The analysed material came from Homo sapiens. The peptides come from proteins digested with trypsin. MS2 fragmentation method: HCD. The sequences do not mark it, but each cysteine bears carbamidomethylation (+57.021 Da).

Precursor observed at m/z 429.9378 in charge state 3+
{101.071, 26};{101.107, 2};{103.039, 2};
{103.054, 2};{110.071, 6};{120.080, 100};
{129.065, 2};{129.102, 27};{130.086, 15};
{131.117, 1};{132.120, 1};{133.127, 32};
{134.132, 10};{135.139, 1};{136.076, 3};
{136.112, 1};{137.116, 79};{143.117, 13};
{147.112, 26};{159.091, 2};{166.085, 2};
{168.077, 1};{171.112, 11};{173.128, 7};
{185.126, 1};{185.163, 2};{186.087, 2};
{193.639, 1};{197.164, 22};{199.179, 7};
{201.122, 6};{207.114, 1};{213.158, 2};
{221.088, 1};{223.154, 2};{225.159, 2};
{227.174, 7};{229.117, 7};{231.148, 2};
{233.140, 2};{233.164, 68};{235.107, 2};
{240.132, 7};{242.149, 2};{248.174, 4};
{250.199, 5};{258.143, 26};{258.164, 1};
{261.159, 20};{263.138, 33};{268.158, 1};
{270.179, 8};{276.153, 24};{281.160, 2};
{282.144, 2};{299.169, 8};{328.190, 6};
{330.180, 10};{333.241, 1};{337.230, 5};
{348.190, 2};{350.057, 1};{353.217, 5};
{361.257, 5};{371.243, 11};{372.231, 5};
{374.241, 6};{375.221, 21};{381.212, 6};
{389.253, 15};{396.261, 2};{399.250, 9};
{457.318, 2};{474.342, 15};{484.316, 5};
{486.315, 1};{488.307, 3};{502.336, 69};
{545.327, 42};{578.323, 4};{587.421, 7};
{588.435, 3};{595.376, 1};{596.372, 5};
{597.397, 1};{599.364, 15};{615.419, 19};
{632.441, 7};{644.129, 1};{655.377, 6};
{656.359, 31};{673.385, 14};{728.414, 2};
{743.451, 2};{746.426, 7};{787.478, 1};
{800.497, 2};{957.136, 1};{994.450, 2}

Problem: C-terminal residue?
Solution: Lysine (K).

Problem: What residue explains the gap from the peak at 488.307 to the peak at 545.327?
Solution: Taking the difference yields 57.020, in agreement with glycine (G), residue mass 57.021.

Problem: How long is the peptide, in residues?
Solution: 11 residues.

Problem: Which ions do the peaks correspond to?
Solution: y(1) 147.112; y(2) 276.153; y(3) 375.221; y(4) 488.307; y(5) 545.327; y(6) 673.385; b(3) 389.253; b(4) 502.336; b(5) 615.419; b(7) 800.497; y(1)-H2O 129.102; y(1)-NH3 130.086; y(2)-H2O 258.143; y(6)-H2O 655.377; y(6)-NH3 656.359; y(6)-H2O++ 328.190; b(3)-H2O 371.243; b(3)-NH3 372.231; a(1) 101.107; a(2) 248.174; a(3) 361.257; a(4) 474.342; a(5) 587.421; int GL-CO 143.117; int GL 171.112; int LV-CO 185.163; int QG 186.087; int LL-CO 199.179; int VE-CO 201.122; int LV 213.158; int LL 227.174; int VE 229.117; int FL-CO 233.164; int LQ 242.149; int FL 261.159; int GLV 270.179; int LQG 299.169; int FLL 374.241; immonium Q 101.071; immonium F 120.080

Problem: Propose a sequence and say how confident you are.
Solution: KFLLLQGLVEK
Confidence: 0.99
Could also be: nothing close

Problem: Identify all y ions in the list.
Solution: y1, y2, y3, y4, y5 and y6.

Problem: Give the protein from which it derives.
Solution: U3 small nucleolar RNA-associated protein 15 homolog (UTP15, Q8TED0), residues 462 to 472.

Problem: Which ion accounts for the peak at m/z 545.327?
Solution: mz=545.327; ion=y(5); description=the last 5 residues (GLVEK), charge 1+

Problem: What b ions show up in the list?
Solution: b3, b4, b5 and b7.